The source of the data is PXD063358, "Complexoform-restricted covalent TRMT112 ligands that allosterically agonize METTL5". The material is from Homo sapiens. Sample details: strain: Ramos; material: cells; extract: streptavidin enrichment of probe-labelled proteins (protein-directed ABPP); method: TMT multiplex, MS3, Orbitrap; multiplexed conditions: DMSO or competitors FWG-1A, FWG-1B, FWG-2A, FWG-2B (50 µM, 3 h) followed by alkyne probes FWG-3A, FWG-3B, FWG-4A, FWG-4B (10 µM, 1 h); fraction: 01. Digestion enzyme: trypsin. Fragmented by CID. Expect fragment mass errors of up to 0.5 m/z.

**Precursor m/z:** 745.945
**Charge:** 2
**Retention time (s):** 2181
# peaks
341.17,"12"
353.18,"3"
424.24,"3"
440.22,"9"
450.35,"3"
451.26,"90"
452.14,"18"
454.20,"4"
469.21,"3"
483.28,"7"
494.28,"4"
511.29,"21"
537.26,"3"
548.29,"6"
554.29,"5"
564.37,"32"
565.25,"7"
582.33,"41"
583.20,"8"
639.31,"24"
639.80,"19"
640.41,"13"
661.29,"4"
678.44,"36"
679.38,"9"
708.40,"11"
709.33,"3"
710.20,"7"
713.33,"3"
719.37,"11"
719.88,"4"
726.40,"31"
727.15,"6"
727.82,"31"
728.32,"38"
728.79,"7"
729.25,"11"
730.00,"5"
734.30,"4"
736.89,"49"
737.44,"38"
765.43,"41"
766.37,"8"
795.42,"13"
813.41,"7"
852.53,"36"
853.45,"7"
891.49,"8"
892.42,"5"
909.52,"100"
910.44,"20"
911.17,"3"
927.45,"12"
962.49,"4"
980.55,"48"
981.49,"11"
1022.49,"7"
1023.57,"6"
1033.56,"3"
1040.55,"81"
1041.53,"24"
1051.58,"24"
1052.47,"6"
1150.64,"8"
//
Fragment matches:
| m/z | ion |
|---|---|
| 909.52 | y6 |
| 451.26 | y1 |
| 1040.55 | b11 |
| 736.89 | prec-18^2 |
| 980.55 | y7 |
| 765.43 | y4 |
| 582.33 | b6 |
| 678.44 | y3 |
| 852.53 | y5 |
| 564.37 | y2 |
| 726.40 | b8 |
| 639.31 | b7 |
| 1041.53 | b11 13C |
| 1051.58 | y8 |
| 511.29 | b5 |
| 639.80 | y10^2 |
| 452.14 | y1 13C |
| 795.42 | b9-18 |
| 341.17 | b3 |
| 927.45 | b10 |
| 708.40 | b8-18 |
| 981.49 | y7 13C |
| 440.22 | b4 |
| 679.38 | y3 13C |
| 891.49 | y6-18 |
| 766.37 | y4 13C |
| 583.20 | b6 13C |
| 1150.64 | y9 |
| 853.45 | y5 13C |
| 1022.49 | b11-18 |
| 813.41 | b9 |
| 483.28 | a5 |
| 1052.47 | y8 13C |
| 554.29 | a6 |
| 494.28 | b5-17 |
| 962.49 | y7-18 |
| 1033.56 | y8-18 |
Suggested sequence: VIQVAAGSSNLK[+304.2071]
Probability correct: 0.99
Modified residues: a TMTpro tag on K12
Molecular formula: C59[13C]7H116N16[15N]2O20
Protein: Aldehyde dehydrogenase, mitochondrial (ALDH2, P05091)
Protein's organism: Homo sapiens
Measured neutral mass: 1489.875 Da
Order taken from the database: V1-I2